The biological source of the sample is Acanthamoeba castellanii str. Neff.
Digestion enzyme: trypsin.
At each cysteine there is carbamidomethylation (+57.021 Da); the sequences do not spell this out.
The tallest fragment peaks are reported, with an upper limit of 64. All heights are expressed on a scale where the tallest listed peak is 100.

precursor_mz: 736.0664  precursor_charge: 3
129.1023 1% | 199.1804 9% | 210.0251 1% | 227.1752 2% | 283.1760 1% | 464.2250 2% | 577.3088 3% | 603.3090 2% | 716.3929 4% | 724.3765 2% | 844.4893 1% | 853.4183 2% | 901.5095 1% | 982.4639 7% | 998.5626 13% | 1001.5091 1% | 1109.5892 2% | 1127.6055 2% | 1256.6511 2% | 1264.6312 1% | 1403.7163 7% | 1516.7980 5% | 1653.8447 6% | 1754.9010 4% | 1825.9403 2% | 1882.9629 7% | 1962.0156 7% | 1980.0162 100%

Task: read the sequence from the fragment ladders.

With m/z 736.0664 and charge 3+, the precursor has a neutral mass of 2205.177 Da.

For the y series, read from the C-terminus and start from water plus a proton (19.018):
y(n) 603.3090: +584.2912 = a gap, not read here
y(n) 716.3929: +113.0839 = L/I
y(n) 844.4893: +128.0964 = K
y(n) 901.5095: +57.0202 = G
y(n) 998.5626: +97.0531 = P
y(n) 1127.6055: +129.0429 = E
y(n) 1256.6511: +129.0456 = E
y(n) 1403.7163: +147.0652 = F
y(n) 1516.7980: +113.0817 = L/I
y(n) 1653.8447: +137.0467 = H
y(n) 1754.9010: +101.0563 = T
y(n) 1825.9403: +71.0393 = A
y(n) 1882.9629: +57.0226 = G
y(n) 1980.0162: +97.0533 = P
Between the last y ion and the whole peptide (MH+): 226.17 = maybe L/I + L/I

Together the steps give [226.17 Da]PGATHLFEEPGKL[584.2912 Da], with each open stretch written as its mass. Any L could be I.

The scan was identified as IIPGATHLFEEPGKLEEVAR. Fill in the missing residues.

Gap 226.17 -> II (226.168)
Gap 584.2912 -> EEVAR (584.292)
Total: 2205.179 Da calculated, 2205.177 Da from the precursor.

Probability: 0.99
Interpreted peaks: a(2)+ 199.1804; b(2)+ 227.1752; PGK internal 283.1760; PGATH internal 464.2250; PGATHL internal 577.3088; y(5)+ 603.3090; y(6)+ 716.3929; y(7)+ 844.4893; y(8)+ 901.5095; y(9)+ 998.5626; y(10)-H2O+ 1109.5892; y(10)+ 1127.6055; y(11)+ 1256.6511; y(12)+ 1403.7163; y(13)+ 1516.7980; y(14)+ 1653.8447; y(15)+ 1754.9010; y(16)+ 1825.9403; y(17)+ 1882.9629; y(18)-H2O+ 1962.0156; y(18)+ 1980.0162